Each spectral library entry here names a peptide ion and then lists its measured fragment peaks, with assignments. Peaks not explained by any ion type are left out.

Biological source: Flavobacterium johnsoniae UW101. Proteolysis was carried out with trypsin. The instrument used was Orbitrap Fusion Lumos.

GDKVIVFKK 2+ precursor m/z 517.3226
129.102 [999] y1-H2O
130.085 [128] y1-NH3
147.112 [257] y1
213.159 [65] int VI
244.128 [37] int DK
257.197 [33] y2-H2O
275.207 [146] y2
276.170 [219] int FK
283.139 [180] b3-H2O
301.150 [73] b3
312.228 [63] int VIV
360.227 [29] int IVF
372.223 [33] a4
382.208 [144] b4-H2O
400.218 [290] b4
422.275 [165] y3
422.786 [28] y7-NH3++
431.299 [130] y7++
485.306 [35] a5
488.813 [32] y8++
495.291 [28] b5-H2O
508.318 [51] precursor-H2O++
513.302 [115] b5
521.344 [150] y4
612.369 [92] b6
634.427 [479] y5
733.495 [371] y6
759.438 [61] b7
887.535 [27] b8
Probability correct: 99%

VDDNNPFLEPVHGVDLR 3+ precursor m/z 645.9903
187.108 [120] a2
215.102 [148] b2
288.203 [640] y2
348.694 [206] y6++
358.213 [122] int PFL
446.755 [245] y8++
487.255 [236] int PFLE
559.322 [186] y5
605.302 [108] int PVHGVD
689.878 [352] y12++
696.381 [181] y6
892.502 [999] y8
1021.541 [424] y9
1134.632 [177] y10
Probability correct: 99%

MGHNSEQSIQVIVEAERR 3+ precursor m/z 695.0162
158.092 [133] y1-NH3
166.113 [163] y2++
175.119 [114] y1
195.087 [86] int GH
252.109 [109] int HN
266.150 [102] y4++
308.118 [86] b3-H2O
326.128 [237] b3
632.329 [440] y16+++
650.372 [86] y11++
651.334 [117] y17+++
689.011 [85] precursor-H2O+++
689.343 [266] precursor-NH3+++
714.401 [172] y12++
778.922 [196] y13++
813.436 [87] y14-H2O++
822.439 [624] y14++
870.949 [230] y15-NH3++
879.459 [999] y15++
976.496 [156] y17++
Probability correct: 99%